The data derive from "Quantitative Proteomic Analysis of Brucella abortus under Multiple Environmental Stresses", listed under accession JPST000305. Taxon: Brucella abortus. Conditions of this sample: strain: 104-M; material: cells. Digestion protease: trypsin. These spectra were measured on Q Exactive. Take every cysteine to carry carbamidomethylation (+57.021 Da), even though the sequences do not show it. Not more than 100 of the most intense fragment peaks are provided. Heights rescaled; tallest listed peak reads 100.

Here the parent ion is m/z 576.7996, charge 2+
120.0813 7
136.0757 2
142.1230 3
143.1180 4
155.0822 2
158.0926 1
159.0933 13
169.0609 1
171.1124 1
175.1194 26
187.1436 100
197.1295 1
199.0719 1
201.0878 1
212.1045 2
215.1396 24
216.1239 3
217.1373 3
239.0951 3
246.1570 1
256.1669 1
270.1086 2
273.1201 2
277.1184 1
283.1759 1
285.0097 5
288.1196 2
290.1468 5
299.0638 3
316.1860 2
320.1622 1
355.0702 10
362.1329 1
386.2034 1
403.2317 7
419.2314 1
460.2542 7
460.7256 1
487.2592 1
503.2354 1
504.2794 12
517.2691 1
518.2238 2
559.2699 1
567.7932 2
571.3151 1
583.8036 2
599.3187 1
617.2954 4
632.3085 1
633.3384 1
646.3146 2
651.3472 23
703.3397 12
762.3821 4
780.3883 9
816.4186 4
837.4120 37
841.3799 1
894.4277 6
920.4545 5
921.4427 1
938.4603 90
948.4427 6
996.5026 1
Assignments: 175.12 (y1); 290.15 (y2); 403.23 (y3); 504.28 (y4); 651.35 (y5); 780.39 (y6); 837.41 (y7); 938.46 (y8); 215.14 (b2); 316.19 (b3); 158.09 (y1-NH3); 273.12 (y2-NH3); 386.20 (y3-NH3); 633.34 (y5-H2O); 762.38 (y6-H2O); 920.45 (y8-H2O); 460.73 (y8-H2O 2+); 517.27 (y9-H2O 2+); 197.13 (b2-H2O); 187.14 (a2); 567.79 (prec-H2O 2+); 270.11 (int TGE-H2O); 277.12 (int EF); 288.12 (int TGE); 120.08 (immonium F)
Interpretation: TLTGEFTLDR
Assignment confidence: 99%
Other contenders: n/a
PTMs: none
Chemical formula: C50H81N13O18
Calculated monoisotopic mass: 1151.5823 Da
Error: +2.1 ppm
Intensity explained: 75%
Protein's organism: Brucella abortus
Observed mass: 1151.585 Da
Stretches of unproven order: T1-L2